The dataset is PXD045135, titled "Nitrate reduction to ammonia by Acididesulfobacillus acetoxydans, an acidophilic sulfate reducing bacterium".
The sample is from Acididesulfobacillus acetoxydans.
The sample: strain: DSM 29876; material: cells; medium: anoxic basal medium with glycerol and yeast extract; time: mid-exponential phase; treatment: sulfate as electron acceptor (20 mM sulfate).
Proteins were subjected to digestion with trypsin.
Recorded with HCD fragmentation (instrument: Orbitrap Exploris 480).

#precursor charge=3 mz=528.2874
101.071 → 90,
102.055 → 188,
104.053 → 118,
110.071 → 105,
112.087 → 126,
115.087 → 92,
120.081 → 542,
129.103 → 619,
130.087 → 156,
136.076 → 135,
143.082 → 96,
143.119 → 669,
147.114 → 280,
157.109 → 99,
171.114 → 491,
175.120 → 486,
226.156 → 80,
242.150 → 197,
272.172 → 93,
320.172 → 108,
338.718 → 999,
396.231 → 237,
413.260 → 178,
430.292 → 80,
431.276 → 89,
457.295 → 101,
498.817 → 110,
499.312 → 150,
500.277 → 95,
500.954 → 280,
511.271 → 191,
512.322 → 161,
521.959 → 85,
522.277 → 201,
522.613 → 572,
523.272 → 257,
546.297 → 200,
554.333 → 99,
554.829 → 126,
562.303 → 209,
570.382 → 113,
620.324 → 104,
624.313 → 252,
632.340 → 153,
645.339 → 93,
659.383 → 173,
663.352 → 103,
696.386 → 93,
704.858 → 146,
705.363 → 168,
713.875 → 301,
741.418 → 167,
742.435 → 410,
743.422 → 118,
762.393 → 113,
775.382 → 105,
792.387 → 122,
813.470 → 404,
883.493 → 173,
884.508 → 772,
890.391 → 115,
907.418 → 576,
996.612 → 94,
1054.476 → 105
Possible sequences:
  RYLETEDFVVRR 99%
Theoretical neutral mass: 1581.8263 Da; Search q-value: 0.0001; From protein: Cysteine synthase (DEACI_0293, A0A8S0X182); Protein's organism: Acididesulfobacillus acetoxydans; Residues whose order the peaks leave open: L3-E4, V10-R11
Fragment annotation:
102.06  Imm-E
112.09  Imm-R-NH3
120.08  Imm-F
136.08  Imm-Y
157.11  y1-H2O+
175.12  y1+
320.17  b2+
338.72  y5++
396.23  y6++
413.26  y3-NH3+
430.29  y3+
511.27  y8++
512.32  y4-NH3+
522.28  p-H2O+++
522.61  p-NH3+++
562.30  b4+
632.34  y10++
645.34  b5-H2O+
663.35  b5+
704.86  b11++
705.36  y11-NH3++
713.88  y11++
792.39  b6+
890.39  b7-NH3+
907.42  b7+
1054.48  b8+